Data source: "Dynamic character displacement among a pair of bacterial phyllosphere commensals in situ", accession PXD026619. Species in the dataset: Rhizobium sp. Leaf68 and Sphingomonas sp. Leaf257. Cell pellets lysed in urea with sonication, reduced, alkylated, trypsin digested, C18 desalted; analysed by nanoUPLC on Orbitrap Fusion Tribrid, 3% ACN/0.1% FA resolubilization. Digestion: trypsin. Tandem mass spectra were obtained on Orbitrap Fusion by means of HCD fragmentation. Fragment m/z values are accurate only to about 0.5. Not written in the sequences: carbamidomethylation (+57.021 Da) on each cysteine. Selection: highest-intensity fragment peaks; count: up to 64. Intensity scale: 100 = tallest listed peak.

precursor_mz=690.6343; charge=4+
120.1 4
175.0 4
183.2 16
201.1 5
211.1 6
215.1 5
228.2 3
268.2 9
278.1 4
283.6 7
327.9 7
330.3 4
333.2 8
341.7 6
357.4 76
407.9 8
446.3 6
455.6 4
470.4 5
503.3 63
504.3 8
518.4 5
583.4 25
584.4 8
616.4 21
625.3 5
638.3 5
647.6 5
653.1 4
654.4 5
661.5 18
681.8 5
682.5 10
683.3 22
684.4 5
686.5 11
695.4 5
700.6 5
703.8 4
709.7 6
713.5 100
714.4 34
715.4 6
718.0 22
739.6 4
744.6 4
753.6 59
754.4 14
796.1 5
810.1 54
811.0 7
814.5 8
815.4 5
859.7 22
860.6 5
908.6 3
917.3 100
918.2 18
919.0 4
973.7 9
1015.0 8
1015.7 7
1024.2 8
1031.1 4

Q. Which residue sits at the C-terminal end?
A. The residue is arginine (R).

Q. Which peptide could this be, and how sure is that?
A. ARGANLVAGGTDTHLALVDLTPLGITGR
Chance of being right: 99%

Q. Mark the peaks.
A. y(3) = 333.2; y(4) = 446.3; y(5) = 503.3; y(6) = 616.4; y(7) = 713.5; y(7)^2 = 357.4; y(8) = 814.5; b(2) = 228.2; b(5) = 470.4; b(6) = 583.4; b(7) = 682.5; b(14)^2 = 661.5; b(15)^2 = 718.0; b(17)^2 = 810.1; b(18)^2 = 859.7; b(19)^2 = 917.3; b(20)^2 = 973.7; b(21)^2 = 1024.2; b(21)^3 = 683.3; b(2)-17 = 211.1; b(3)-17 = 268.2; b(16)^2 or b(8) = 753.6; p-18^4 = 686.5; y(5) 13C = 504.3; b(6) 13C = 584.4; y(7) 13C = 714.4; y(8) 13C = 815.4

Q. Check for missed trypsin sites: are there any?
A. 1, C-terminal to R2.

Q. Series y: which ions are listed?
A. y3, y4, y5, y6, y7 and y8.